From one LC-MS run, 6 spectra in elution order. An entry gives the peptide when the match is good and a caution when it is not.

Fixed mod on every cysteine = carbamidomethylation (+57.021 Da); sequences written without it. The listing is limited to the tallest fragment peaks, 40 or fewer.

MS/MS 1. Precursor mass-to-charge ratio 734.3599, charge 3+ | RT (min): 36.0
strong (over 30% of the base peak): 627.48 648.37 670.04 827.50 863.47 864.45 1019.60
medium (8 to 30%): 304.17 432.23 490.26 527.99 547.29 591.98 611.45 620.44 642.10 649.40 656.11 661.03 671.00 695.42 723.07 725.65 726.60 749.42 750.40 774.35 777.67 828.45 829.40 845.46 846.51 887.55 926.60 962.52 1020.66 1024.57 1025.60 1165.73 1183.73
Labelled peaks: nothing assigned
ID: no peptide assigned

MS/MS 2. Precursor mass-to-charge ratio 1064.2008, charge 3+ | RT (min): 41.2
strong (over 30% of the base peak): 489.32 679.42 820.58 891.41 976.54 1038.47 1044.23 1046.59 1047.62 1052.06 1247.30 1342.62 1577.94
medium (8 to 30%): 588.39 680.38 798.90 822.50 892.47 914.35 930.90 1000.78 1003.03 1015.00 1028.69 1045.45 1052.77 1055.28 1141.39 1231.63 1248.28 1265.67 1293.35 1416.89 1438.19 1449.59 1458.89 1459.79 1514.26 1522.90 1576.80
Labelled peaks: nothing assigned
ID: no confident match

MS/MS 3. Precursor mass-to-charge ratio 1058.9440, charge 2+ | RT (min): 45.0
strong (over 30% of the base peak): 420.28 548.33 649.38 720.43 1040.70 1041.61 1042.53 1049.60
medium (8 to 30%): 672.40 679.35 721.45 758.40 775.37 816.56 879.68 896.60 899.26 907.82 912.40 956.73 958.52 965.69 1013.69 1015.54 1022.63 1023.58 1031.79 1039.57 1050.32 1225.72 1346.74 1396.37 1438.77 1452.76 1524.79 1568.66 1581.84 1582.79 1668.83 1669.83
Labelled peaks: nothing assigned
ID: unassigned

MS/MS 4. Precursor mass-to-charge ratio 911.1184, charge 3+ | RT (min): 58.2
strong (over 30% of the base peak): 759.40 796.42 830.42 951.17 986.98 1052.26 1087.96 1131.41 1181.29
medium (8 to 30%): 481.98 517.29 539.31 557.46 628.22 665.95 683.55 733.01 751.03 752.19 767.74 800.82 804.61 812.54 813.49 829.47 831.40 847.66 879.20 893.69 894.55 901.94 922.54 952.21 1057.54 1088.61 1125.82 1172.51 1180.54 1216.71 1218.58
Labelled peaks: nothing assigned
ID: unidentified

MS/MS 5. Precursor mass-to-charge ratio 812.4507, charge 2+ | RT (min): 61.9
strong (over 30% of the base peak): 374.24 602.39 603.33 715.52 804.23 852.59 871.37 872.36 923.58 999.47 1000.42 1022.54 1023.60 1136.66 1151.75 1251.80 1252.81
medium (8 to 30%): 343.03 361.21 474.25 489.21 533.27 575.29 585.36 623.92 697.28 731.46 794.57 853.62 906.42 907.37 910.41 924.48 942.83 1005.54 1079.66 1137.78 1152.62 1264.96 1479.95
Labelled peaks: nothing assigned
ID: unknown

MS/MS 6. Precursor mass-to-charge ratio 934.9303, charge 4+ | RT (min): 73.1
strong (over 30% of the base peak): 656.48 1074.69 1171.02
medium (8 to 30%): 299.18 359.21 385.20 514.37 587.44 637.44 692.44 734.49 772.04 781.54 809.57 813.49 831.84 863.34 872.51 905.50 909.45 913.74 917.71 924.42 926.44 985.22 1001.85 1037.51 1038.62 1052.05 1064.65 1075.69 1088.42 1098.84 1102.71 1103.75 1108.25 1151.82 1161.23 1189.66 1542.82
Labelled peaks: 359.21 [y3] | 587.44 [y5] | 734.49 [y6] | 1074.69 [y9] | 1189.66 [y10] | 1108.25 [y18++] | 1171.02 [y30+++] | 299.18 [b3] | 1001.85 [b26+++] | 1075.69 [y9 isotope]
ID: VQADGSDLSWVHNLNQWSHEEDDPNEFLDALR [probable, 90%]
Order not shown by the fragments: V1-Q2, D4-L14, N15-D22, P24-E26, L28-D29, A30-R32

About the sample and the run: Origin (species): Cutibacterium granulosum DSM 20700. Enzyme: trypsin. For these measurements the instrument was Orbitrap Fusion Lumos and fragmentation was done by CID. The fragment scans are low resolution (about ±0.5 m/z).